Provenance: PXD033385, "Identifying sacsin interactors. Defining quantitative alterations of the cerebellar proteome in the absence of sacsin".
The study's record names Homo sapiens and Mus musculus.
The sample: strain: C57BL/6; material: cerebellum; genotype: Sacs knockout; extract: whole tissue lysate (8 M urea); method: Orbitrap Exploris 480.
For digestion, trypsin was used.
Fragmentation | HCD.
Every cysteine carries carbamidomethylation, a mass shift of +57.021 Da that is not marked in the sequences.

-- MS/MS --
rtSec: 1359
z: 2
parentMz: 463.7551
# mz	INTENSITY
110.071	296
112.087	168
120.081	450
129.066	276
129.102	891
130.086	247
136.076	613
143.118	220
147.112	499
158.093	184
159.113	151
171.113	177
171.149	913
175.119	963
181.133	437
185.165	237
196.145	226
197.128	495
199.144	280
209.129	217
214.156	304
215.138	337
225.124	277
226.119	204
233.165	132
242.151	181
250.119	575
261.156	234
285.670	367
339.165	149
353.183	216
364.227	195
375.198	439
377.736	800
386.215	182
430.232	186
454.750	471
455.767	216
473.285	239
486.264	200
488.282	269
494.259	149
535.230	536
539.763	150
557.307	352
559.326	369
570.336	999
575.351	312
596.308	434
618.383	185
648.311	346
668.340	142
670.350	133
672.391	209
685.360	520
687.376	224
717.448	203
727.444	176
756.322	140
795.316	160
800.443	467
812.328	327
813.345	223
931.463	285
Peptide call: QLDPALNR [0.98]
Modifications: none
Molecular formula: C39H67N13O13
Theoretical neutral mass: 925.4981 Da
Bonds covered: 4 of 7
Peptide ends: one end was not made by the enzyme
Residues whose order the peaks leave open: Q1-L2, A5-N7
Assigned peaks: 175.119 y1, 473.285 y4, 570.336 y5, 285.670 y5^2, 685.360 y6, 242.151 b2, 158.093 y1-17, 668.340 y6-17, 225.124 b2-17, 339.165 b3-18, 214.156 a2, 454.750 precursor-18^2, 112.087 imm. R-17